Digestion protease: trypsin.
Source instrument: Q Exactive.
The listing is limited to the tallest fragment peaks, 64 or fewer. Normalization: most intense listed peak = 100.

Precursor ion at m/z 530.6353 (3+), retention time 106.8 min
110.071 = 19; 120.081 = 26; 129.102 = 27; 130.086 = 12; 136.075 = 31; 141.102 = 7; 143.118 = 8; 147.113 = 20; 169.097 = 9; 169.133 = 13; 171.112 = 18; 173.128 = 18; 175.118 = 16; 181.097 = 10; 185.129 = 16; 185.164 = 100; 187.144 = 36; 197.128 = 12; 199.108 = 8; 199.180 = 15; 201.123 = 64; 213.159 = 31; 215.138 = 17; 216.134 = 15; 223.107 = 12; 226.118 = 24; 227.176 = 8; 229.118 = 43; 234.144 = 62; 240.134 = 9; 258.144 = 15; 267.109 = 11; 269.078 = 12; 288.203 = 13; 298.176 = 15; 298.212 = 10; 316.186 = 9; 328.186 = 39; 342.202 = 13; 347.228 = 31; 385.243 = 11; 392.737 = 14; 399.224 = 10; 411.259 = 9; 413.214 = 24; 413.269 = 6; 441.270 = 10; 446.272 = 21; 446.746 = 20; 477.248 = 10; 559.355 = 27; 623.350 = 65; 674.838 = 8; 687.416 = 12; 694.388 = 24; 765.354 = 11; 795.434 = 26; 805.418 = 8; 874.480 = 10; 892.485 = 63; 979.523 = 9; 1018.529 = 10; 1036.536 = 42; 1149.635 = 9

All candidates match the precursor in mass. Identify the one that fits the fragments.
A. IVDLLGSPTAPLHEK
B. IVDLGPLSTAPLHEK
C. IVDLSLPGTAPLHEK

Pick A, IVDLLGSPTAPLHEK. Matched b and y ions: 13 for A, 9 for B and 9 for C.

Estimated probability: 99%
Peak labels:
147.113: y1
413.214: y3
623.350: y5
694.388: y6
795.434: y7
892.485: y8
446.746: y8++
979.523: y9
1036.536: y10
1149.635: y11
213.159: b2
328.186: b3
441.270: b4
129.102: y1-H2O
130.086: y1-NH3
258.144: y2-H2O
874.480: y8-H2O
1018.529: y10-H2O
185.164: a2
141.102: AP-CO internal
143.118: LG-CO internal
169.097: AP internal
171.112: LG internal
181.097: PT-H2O internal
199.108: PT internal
199.180: LL-CO internal
201.123: DL-CO internal
227.176: LL internal
229.118: DL internal
267.109: HE internal
342.202: DLL internal
399.224: DLLG internal
477.248: PLHE internal
110.071: H immonium